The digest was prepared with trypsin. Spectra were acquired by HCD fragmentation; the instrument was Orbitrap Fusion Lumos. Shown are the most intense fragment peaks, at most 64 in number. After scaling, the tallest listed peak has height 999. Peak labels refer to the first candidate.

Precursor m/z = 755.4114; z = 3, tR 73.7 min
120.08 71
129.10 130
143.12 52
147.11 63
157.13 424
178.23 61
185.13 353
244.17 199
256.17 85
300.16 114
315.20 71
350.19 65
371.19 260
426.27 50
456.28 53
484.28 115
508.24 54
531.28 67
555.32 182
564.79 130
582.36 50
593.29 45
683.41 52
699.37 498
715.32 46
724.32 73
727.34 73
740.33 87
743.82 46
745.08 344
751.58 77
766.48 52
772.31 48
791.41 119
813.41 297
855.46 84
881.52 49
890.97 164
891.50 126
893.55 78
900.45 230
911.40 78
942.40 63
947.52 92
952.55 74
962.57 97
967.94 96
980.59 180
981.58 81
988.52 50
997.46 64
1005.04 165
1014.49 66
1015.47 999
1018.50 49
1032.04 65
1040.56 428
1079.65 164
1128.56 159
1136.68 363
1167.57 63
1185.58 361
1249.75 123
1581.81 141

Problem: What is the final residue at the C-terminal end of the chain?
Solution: K, lysine.

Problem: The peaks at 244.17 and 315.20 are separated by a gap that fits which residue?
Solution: Gap: 71.03 | Match: alanine (A) | Residue mass: 71.04

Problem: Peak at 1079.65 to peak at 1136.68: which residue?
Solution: Spacing 57.03 -> glycine (G), residue mass 57.02.

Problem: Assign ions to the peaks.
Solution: 147.11 -> y1+ +K, 244.17 -> y2+ +P, 315.20 -> y3+ +A, 531.28 -> y5+ +SE, 699.37 -> y7+ +PA, 350.19 -> y7++, 813.41 -> y8+ +N, 900.45 -> y9+ +S, 1015.47 -> y10+ +N[Deamidated], 508.24 -> y10++, 1128.56 -> y11+ +L, 564.79 -> y11++, 1185.58 -> y12+ +G, 593.29 -> y12++, 1581.81 -> y16+, 791.41 -> y16++, 855.46 -> y17++ +K, 890.97 -> y18++ +A, 947.52 -> y19++ +L, 1005.04 -> y20++ +D, 1040.56 -> y21++ +A, 185.13 -> b2+ +AL, 256.17 -> b3+ +A, 371.19 -> b4+ +D, 484.28 -> b5+ +L, 555.32 -> b6+ +A, 683.41 -> b7+ +K, 893.55 -> b9+ +PL, 980.59 -> b10+ +S, 1079.65 -> b11+ +V, 1136.68 -> b12+ +G, 1249.75 -> b13+ +L, 129.10 -> y1-H2O+, 997.46 -> y10-H2O+, 1167.57 -> y12-H2O+, 1032.04 -> y21-NH3++, 962.57 -> b10-H2O+, 157.13 -> a2+, 456.28 -> a5+, 300.16 -> internal-LAD, 426.27 -> internal-KPLS

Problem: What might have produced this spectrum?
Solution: ALADLAKPLSVGLN[Deamidated]SNPASEAPK [99%]

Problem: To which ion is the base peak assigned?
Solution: m/z 1015.47 is assigned as y10+, that is, the last 10 residues (NSNPASEAPK), charge 1+.

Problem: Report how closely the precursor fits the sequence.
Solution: The error is +2.8 ppm, given a calculated m/z of 755.4093.

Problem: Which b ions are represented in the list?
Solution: b2, b3, b4, b5, b6, b7, b9, b10, b11, b12 and b13.

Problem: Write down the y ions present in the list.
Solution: y1, y2, y3, y5, y7, y8, y9, y10, y11, y12, y16, y17, y18, y19, y20 and y21.